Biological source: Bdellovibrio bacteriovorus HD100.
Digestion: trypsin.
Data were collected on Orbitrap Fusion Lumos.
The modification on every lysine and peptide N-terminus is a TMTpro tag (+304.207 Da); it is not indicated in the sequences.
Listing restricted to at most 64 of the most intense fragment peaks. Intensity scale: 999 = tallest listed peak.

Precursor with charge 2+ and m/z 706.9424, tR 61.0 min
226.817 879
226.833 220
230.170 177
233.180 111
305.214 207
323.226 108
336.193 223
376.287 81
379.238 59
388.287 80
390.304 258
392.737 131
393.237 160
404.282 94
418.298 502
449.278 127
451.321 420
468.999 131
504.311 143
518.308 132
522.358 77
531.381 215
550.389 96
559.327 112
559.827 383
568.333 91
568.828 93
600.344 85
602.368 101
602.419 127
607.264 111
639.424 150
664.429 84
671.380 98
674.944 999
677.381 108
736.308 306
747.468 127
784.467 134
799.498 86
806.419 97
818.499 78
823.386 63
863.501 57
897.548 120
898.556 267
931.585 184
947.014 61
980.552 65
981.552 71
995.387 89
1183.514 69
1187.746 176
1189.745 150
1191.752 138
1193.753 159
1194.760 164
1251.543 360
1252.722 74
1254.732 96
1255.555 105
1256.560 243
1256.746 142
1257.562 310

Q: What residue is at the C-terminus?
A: Lysine (K)

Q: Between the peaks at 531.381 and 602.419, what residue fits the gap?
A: Gap 71.038: alanine (A), residue mass 71.037.

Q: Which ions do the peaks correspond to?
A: y1 +K at 451.321; y2 +V at 550.389; y3 +N at 664.429; b1 +I at 418.298; b2 +L at 531.381; b3 +A at 602.419; b5 +M(+15.99)N at 863.501; y4-CH4SO at 747.468; y6-CH4SO at 931.585; b5-CH4SO at 799.498; a1 at 390.304; prec-CH4SO(2+) at 674.944; whole tag at 305.214

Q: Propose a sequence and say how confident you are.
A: ILAM(+15.99)NVK
Match probability: 0.98
Probably co-isolated: IGSDEMWDR (2+), giving y4 at 607.264; b4 at 677.381; y5 at 736.308; b5 at 806.419; y8 at 995.387